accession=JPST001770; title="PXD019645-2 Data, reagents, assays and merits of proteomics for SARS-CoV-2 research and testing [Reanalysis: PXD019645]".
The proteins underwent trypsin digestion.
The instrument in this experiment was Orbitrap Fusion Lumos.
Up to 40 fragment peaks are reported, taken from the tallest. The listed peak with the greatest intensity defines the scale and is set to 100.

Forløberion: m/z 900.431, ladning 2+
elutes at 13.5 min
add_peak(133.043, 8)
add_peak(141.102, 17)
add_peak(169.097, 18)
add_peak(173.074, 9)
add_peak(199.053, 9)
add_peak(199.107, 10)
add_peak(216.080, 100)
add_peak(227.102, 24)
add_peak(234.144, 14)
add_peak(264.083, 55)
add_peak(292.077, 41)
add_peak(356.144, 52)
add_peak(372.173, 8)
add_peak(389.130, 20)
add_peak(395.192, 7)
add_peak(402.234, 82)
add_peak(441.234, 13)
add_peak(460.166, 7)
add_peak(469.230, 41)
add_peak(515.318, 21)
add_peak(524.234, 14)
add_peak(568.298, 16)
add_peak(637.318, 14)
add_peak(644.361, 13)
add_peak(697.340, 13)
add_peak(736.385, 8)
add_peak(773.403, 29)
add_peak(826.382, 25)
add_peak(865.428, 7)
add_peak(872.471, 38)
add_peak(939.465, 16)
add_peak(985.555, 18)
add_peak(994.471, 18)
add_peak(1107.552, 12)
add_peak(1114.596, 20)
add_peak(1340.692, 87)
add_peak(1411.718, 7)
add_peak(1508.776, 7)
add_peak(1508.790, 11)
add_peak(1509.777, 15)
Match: C(+57.02)MPAPEEIVEELPASK
Confidence: 99%
Chemical formula: C77H126N18O27S2
Calculated monoisotopic mass: 1798.8481 Da
Matched intensity: 75%
Bond coverage: 11 of 15
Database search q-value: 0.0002
Order not fixed by the main ion series: C1-M2, P5-E6, P13-A14, S15-K16
Fragment ions: a1 (133.043); int. PA-CO (141.102); int. PA (169.097); int. PE-CO (199.107); int. PE (227.102); y2 (234.144); a2 (264.083); b2 (292.077); int. PEE (356.144); int. EEI (372.173); b3 (389.130); int. PAPE (395.192); y4 (402.234); b4 (460.166); int. PEEI (469.230); y5 (515.318); int. PAPEE (524.234); int. PEEIV (568.298); int. PAPEEI (637.318); y6 (644.361); int. PEEIVE (697.340); y7 (773.403); y8 (872.471); y9 (985.555); y10 (1114.596); y12 (1340.692); y13 (1411.718); y14 (1508.790)